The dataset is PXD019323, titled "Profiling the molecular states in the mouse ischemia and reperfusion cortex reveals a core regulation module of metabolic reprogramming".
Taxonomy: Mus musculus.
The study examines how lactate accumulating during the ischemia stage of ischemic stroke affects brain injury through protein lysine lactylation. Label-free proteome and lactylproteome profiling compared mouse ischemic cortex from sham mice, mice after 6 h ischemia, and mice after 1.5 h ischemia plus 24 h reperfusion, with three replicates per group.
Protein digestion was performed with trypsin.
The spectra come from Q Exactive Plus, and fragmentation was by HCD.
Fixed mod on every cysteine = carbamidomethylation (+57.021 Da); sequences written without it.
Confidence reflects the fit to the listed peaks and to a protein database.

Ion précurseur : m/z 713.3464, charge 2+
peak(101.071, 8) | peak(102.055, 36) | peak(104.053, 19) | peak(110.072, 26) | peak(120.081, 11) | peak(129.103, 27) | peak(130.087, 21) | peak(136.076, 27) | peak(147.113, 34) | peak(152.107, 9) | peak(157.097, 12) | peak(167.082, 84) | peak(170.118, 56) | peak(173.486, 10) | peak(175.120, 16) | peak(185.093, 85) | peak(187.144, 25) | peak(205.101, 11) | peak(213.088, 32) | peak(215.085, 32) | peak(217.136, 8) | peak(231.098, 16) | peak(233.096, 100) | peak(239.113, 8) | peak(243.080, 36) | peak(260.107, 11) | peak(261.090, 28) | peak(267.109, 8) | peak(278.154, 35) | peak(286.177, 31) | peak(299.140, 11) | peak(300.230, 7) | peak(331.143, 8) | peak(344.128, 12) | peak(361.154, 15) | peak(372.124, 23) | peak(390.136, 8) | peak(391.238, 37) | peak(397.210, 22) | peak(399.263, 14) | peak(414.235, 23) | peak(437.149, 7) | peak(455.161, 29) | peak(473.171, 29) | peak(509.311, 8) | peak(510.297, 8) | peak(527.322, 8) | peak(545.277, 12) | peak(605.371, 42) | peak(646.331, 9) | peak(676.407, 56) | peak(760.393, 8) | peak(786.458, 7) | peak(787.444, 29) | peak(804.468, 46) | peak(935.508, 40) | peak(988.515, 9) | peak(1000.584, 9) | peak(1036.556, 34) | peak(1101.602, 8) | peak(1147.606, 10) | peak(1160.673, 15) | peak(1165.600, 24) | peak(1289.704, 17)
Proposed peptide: EMETMQAK(hib)LMK (90%)
Modified residues: hydroxyisobutyrylation on K8
Precursor error: +4.8 ppm
Bonds covered: 9 of 10
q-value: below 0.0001
Protein: CAP-Gly domain-containing linker protein 1 (Clip1, Q922J3)
Position in protein: 644-654
Species: Mus musculus
Neutral mass: 1424.678 Da
Matched peaks: a2 at 233.10; y5 at 676.41; y6 at 804.47; y4 at 605.37; y7 at 935.51; y3 at 391.24; b2-H2O at 243.08; a1 at 102.06; y2 at 278.15; y1 at 147.11; y8 at 1036.56; internal-ET-H2O at 213.09; internal-AK(hib) at 286.18; b4-H2O at 473.17; y6-NH3 at 787.44; b2 at 261.09; y1-H2O at 129.10; y9 at 1165.60; b3-H2O at 372.12; internal-QAK(hib) at 414.24; y1-NH3 at 130.09; imm M at 104.05; internal-ET at 231.10; internal-TMQ at 361.15; internal-AK(hib)L at 399.26; internal-MQAK(hib) at 545.28; internal-MQ at 260.11; b3 at 390.14; internal-QAK(hib)L at 527.32; internal-MQA at 331.14; imm Q at 101.07